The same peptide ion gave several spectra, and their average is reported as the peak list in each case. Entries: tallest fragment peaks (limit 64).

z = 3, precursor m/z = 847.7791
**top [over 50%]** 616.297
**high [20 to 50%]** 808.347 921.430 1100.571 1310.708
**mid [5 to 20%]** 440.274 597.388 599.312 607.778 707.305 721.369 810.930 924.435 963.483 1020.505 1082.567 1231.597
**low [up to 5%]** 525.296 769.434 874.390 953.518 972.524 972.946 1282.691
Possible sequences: {"IISLGIGDTTEPIPNVITNAM(ox)AER": "90%"}
Modified residues: oxidation on M21; Elemental formula: C109H185N29O38S; Theoretical neutral mass: 2540.3156 Da; Intensity explained: 87%; Backbone bonds with an ion: 8 of 23; Order taken from the database: I1-I6, G7-D8, T9-E11, P12-I13, P14-N15, N19-R24
Interpreted peaks:
707.31,y6
808.35,y7
921.43,y8
1020.51,y9
1231.60,y11
616.30,y11^2
721.37,y13^2
972.95,y18^2
597.39,b6
769.43,b8
1100.57,b11
1310.71,b13
607.78,y11-17^2
953.52,b10-18
1082.57,b11-18
1282.69,a13
525.30,int PNVIT

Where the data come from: Derived from Zea mays. Fragmentation technique: CID.